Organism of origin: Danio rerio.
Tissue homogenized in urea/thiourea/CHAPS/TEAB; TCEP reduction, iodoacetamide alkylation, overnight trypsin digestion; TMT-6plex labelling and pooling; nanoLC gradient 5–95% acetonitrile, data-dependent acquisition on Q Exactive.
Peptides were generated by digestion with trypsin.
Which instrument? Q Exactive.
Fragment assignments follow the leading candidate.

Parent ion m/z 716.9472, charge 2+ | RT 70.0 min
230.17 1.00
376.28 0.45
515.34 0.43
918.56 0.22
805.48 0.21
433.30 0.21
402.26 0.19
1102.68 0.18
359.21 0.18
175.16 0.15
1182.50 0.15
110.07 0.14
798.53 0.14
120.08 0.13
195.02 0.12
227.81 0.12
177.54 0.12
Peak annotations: 376.28 is y1 | 433.30 is y2 | 805.48 is y5 | 918.56 is y6 | 1102.68 is y8 | 402.26 is b2 | 515.34 is b3 | 798.53 is b6 | 230.17 is whole tag
Suggested sequence: (+229.16)-TAILGLW(+15.99)GK(+229.16) - 90%
Formula: C62[13C]8H115N13[15N]2O16; Calculated monoisotopic mass: 1431.8855 Da; Intensity explained: 73%; Order not shown by the fragments: G5-L6